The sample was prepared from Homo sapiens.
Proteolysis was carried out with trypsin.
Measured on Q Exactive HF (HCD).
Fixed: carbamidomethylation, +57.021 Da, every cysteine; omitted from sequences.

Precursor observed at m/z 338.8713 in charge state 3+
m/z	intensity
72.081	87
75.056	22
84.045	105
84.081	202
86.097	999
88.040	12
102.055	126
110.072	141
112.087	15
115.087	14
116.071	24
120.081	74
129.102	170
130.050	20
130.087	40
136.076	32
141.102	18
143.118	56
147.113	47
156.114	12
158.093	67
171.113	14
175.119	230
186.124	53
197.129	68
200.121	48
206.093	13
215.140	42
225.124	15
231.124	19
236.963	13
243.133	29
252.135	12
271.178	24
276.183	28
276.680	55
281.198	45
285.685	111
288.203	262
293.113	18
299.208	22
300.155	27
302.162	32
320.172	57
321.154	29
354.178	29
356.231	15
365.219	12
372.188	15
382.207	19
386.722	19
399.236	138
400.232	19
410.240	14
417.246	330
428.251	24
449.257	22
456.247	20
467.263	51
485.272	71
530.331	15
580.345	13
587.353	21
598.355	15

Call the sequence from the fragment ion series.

The neutral mass of the precursor (m/z 338.8713, 3+) is 1013.592 Da.

y series from the C-terminal end, starting value H2O + H+ (19.018):
y1 175.119: +156.101 = R
y2 288.203: +113.084 = L/I
y3 417.246: +129.043 = E
y4 530.331: +113.085 = L/I
y5 587.353: +57.022 = G
Delta mass, final y ion to intact peptide (MH+): 427.25 = a gap of unknown composition

Starting from a proton (1.007), the b series reads from the N-terminus:
b2 186.124: +185.117 = a gap that could be G + K
b3 299.208: +113.084 = L/I
b4 428.251: +129.043 = E
b5 485.272: +57.021 = G
b6 598.355: +113.083 = L/I
Taking water and the last b ion from MH+ leaves 398.23 = a gap of unknown composition

These steps get as far as [185.117]LEGLELR, leaving the gaps open. I and L are not distinguished.

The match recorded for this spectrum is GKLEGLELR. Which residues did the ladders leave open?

185.117 Da is GK, whose residues add up to 185.116.
Peptide mass: 1013.587 Da (calculated).

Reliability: 0.99
Assignments: {"175.119": "y(1)", "288.203": "y(2)", "417.246": "y(3)", "530.331": "y(4)", "587.353": "y(5)", "186.124": "b(2)", "299.208": "b(3)", "428.251": "b(4)", "485.272": "b(5)", "598.355": "b(6)", "158.093": "y(1)-NH3", "271.178": "y(2)-NH3", "399.236": "y(3)-H2O", "200.121": "y(3)-H2O^2", "281.198": "b(3)-H2O", "141.102": "b(3)-H2O^2", "410.240": "b(4)-H2O", "467.263": "b(5)-H2O", "580.345": "b(6)-H2O", "143.118": "internal GL-CO", "171.113": "internal GL", "215.140": "internal LE-CO", "225.124": "internal LE-H2O", "243.133": "internal LE", "300.155": "internal LEG", "84.045": "imm E-H2O", "84.081": "imm K-NH3", "86.097": "imm L/I", "102.055": "imm E", "112.087": "imm R-NH3"}